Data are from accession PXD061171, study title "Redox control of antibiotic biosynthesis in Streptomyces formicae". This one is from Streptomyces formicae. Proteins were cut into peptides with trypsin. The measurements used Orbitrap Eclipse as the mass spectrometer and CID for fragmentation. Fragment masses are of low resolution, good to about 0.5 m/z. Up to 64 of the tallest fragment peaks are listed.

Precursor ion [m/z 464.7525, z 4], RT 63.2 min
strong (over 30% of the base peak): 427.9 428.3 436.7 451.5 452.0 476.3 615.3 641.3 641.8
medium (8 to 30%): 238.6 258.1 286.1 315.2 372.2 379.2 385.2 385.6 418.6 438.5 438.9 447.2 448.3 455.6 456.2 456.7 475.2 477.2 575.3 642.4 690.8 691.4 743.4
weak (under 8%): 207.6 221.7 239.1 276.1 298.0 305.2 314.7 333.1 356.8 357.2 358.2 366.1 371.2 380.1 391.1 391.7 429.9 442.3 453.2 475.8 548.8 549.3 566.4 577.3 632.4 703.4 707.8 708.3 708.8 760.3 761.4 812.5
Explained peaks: y3 +FGR at 379.2, y4 +P at 476.3, y4++ at 238.6, y5 +V at 575.3, y6 +Q at 703.4, y11++ at 615.3, b1 +(+304.21)-H at 442.3, b5 at 812.5, b7++ +HF at 548.8, b8++ +G at 577.3, b9++ +Q at 641.3, b9+++ at 427.9, b10++ +V at 690.8, y7-NH3 at 743.4, y3 isotope at 380.1, y4 isotope at 477.2
Candidate sequences:
  (+304.21)-HGELAHFGQVPFGR (0.99)
PTMs: a TMTpro tag on the N-terminus
Chemical formula: C79[13C]7H127N23[15N]2O21
Calculated monoisotopic mass: 1854.9814 Da
Share of listed intensity explained: 40%
Bonds covered: 8 of 13
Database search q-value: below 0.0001
Source protein: Glycogen debranching enzyme (KY5_2555c, A0A291Q7W4)
Taxon: Streptomyces formicae
Observed mass: 1854.981 Da
Stretches of unproven order: G2-E3, L4-A5, H6-F7, F12-R14